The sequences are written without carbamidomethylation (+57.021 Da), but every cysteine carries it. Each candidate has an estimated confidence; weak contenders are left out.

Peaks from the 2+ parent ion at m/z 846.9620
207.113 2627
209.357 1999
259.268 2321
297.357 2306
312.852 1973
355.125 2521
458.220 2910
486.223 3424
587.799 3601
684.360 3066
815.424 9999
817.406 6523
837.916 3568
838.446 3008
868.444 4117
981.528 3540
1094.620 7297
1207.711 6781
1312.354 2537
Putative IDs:
1) EGADIIILSDRYISK | very likely
Chemical formula: C75H125N19O25
Explained intensity: 41%
Source protein: Glutamate synthase [NADPH] large chain (gltB, O67512)
Residues: 621-635
Taxon: Aquifex aeolicus
Fragment matches: 355.13 [b4-H2O], 486.22 [b5], 838.45 [p-NH3 2+], 868.44 [y7], 981.53 [y8], 1094.62 [y9], 1207.71 [y10]

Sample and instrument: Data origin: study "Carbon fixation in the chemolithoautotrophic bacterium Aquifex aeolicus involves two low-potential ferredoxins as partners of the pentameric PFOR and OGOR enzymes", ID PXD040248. The biological material was derived from Aquifex aeolicus. Conditions of this sample: strain: VF5; material: cells; medium: SME mineral medium with H2/CO2 and thiosulfate; time: late exponential phase; extract: soluble fraction. Protease used: trypsin. Measured on Q Exactive (HCD).